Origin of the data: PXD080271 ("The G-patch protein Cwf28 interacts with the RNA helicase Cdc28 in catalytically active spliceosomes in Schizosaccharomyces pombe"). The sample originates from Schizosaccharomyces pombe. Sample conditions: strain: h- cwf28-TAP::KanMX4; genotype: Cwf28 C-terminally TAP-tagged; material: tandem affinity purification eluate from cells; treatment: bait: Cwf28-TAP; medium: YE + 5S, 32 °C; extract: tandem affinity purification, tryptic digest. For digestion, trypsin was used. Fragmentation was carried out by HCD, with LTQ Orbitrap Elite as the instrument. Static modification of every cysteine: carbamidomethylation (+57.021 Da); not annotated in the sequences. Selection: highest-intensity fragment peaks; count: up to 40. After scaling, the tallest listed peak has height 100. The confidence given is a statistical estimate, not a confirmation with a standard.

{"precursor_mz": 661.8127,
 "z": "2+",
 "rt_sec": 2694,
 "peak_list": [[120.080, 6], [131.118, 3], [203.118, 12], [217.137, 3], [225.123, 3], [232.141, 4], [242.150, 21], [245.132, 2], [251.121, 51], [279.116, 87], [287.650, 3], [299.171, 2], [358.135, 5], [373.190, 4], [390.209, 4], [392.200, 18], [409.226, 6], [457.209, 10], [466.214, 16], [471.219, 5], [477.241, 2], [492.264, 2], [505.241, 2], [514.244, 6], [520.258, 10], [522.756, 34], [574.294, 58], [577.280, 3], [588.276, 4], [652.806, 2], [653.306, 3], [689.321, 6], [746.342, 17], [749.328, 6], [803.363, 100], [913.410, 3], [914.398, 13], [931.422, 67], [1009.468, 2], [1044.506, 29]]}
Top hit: FMIQGGDPSGTGR (prob. 99%)
Modified residues: none | Elemental formula: C55H87N17O19S | From protein: Peptidyl-prolyl cis-trans isomerase cyp8 (cyp8, Q09928) | Residues: 324-336 | Taxon: Schizosaccharomyces pombe | Observed mass: 1321.611 Da | Order not fixed by the main ion series: G10-T11, G12-R13
Matched peaks: {"120.08": "imm F", "217.14": "internal MI-CO", "232.14": "y2", "242.15": "internal IQ", "245.13": "internal MI", "251.12": "a2", "279.12": "b2", "287.65": "y6++", "299.17": "internal IQG", "358.14": "internal QGGD", "373.19": "internal MIQ", "390.21": "y4", "392.20": "b3", "457.21": "y10-H2O++", "466.21": "y10++", "477.24": "y5", "492.26": "a4", "514.24": "y11-NH3++", "520.26": "b4", "522.76": "y11++", "574.29": "y6", "577.28": "b5", "588.28": "y12++", "652.81": "precursor-H2O++", "653.31": "precursor-H2O++ isotope", "689.32": "y7", "746.34": "y8", "749.33": "b7", "803.36": "y9", "913.41": "y10-H2O", "914.40": "y10-NH3", "931.42": "y10", "1044.51": "y11"}